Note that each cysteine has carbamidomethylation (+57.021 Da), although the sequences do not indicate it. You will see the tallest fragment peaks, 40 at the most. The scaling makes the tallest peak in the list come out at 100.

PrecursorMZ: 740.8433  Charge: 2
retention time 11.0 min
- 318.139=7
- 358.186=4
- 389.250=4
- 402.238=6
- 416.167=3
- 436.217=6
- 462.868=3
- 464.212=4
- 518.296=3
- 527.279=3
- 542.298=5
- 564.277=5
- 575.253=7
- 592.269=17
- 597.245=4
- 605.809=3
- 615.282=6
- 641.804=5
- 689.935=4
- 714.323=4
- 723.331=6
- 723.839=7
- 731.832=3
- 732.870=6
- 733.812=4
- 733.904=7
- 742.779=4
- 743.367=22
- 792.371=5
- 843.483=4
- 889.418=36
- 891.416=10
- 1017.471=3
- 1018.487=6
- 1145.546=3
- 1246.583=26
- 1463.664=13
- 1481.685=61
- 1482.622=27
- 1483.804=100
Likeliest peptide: FSTGAQPNCEITR (prob. 0.99)
Chemical formula: C61H97N19O22S | Precursor mass error: -3.8 ppm | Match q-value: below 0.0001 | Protein: Probable peptidoglycan glycosyltransferase FtsW (Amuc_0658, B2UPW0) | Organism: Akkermansia muciniphila | Neutral mass: 1479.672 Da | Residues the ladder does not order: F1-S2, G4-A5, N8-C9, I11-R13
Assigned peaks:
- 318.139=7 b3-H2O
- 358.186=4 unknown
- 389.250=4 y3
- 402.238=6 unknown
- 416.167=3 unknown
- 436.217=6 a5
- 462.868=3 unknown
- 464.212=4 b5
- 518.296=3 y4
- 527.279=3 unknown
- 542.298=5 unknown
- 564.277=5 y10-H2O 2+
- 575.253=7 b6-NH3
- 592.269=17 b6
- 597.245=4 unknown
- 605.809=3 unknown
- 615.282=6 y11-NH3 2+
- 641.804=5 unknown
- 689.935=4 unknown
- 714.323=4 unknown
- 723.331=6 unknown
- 723.839=7 unknown
- 731.832=3 parent-H2O 2+
- 732.870=6 unknown
- 733.812=4 unknown
- 733.904=7 unknown
- 742.779=4 unknown
- 743.367=22 unknown
- 792.371=5 y6
- 843.483=4 unknown
- 889.418=36 y7
- 891.416=10 unknown
- 1017.471=3 y8
- 1018.487=6 unknown
- 1145.546=3 y10
- 1246.583=26 y11
- 1463.664=13 unknown
- 1481.685=61 unknown
- 1482.622=27 unknown
- 1483.804=100 unknown

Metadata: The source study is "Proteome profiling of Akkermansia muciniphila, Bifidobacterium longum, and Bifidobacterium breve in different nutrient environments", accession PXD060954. The sample originates from Akkermansia muciniphila ATCC BAA-835. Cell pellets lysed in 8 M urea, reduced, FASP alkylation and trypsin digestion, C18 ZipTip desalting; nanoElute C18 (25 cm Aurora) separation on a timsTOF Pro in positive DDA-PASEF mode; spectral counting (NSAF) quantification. The protein sample was treated with trypsin for digestion. Source instrument: timsTOF Pro.